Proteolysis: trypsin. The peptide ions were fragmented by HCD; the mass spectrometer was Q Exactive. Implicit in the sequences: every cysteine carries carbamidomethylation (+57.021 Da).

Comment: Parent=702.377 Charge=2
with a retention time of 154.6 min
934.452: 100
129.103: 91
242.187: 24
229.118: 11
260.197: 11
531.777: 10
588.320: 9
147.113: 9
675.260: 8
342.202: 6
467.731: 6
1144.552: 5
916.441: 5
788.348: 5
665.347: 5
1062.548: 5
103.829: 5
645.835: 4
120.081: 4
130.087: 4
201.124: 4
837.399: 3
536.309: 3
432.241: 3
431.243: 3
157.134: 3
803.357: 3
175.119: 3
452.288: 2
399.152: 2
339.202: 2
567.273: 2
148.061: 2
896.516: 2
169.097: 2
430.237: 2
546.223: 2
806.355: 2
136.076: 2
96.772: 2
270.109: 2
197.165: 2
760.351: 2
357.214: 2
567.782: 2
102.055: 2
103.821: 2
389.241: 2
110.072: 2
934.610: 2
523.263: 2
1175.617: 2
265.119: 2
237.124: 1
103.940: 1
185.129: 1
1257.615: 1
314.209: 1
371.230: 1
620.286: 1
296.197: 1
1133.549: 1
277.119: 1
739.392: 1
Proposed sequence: LDLKPGDEFEIK
Posterior probability: 99%
Intensity explained: 84%; Cleavages seen: 10 of 11; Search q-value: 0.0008; Cleavage: one end was not made by the enzyme; Order not shown by the fragments: G6-D7
Ions assigned: 934.452: y8; 129.103: y1-H2O; 242.187: y2-H2O; 229.118: b2; 260.197: y2; 531.777: y9++; 588.320: y10++; 147.113: y1; 675.260: int. PGDEFE; 342.202: b3; 467.731: y8++; 1144.552: b10; 916.441: y8-H2O; 665.347: y5; 1062.548: y9; 645.835: y11++; 120.081: immonium F; 130.087: y1-NH3; 201.124: a2; 837.399: y7; 536.309: y4; 452.288: b4-H2O; 399.152: int. PGDE; 546.223: int. PGDEF; 270.109: int. PGD; 357.214: int. DLK; 102.055: immonium E; 389.241: y3; 523.263: y9-NH3++; 314.209: a3; 371.230: y3-H2O; 277.119: int. EF; 739.392: b7